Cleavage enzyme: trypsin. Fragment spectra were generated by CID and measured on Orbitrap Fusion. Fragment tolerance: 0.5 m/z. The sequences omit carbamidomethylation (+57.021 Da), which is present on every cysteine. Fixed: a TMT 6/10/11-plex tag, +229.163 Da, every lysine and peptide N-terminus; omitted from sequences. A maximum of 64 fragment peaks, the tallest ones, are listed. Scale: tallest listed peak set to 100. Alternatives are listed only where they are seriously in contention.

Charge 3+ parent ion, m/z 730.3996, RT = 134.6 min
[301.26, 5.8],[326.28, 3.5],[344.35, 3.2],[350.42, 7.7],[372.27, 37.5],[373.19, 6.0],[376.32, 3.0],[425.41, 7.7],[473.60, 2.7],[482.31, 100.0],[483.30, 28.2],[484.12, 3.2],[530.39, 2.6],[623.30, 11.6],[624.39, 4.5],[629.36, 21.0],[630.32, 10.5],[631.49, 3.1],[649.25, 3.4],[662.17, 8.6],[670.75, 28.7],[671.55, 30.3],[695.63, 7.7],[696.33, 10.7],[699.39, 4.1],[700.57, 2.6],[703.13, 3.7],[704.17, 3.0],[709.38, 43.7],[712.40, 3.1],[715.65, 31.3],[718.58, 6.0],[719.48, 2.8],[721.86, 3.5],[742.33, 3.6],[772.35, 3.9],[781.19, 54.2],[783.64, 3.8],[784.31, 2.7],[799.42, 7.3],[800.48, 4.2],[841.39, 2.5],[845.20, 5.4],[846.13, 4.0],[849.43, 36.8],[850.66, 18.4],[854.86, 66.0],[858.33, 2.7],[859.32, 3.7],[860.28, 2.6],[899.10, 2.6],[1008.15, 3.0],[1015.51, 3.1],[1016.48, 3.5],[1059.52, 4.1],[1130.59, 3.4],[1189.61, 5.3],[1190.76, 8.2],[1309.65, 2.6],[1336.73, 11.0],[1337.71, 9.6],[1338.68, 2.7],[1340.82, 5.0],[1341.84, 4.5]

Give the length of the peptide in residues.
Number of residues: 19.

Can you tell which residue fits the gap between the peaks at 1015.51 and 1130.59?
The gap comes to 115.08. The residue that fits is aspartate (D), residue mass 115.03.

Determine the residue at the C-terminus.
R = arginine.

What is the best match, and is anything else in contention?
AAPPGPEPLDDTGLFPPLR
Est. probability: 99%

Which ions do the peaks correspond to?
b1 301.26; b2 372.27; b2 M+1 373.19; y4 482.31; y4 M+1 483.30; b9++ 530.39; b5 623.30; b5 M+1 624.39; y5 629.36; y5 M+1 630.32; y12-H2O++ or y12-NH3++ 662.17; y12++ 670.75; b12++ 696.33; b13-H2O++ 715.65; b14++ 781.19; y7 799.42; y7 M+1 800.48; b7 849.43; b15++ 854.86; b18++ 1008.15; y9 1015.51; b9 1059.52; y10 1130.59; y12 1340.82; y12 M+1 1341.84

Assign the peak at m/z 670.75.
m/z 670.75 is assigned as y12++, that is, the last 12 residues (PLDDTGLFPPLR), charge 2+.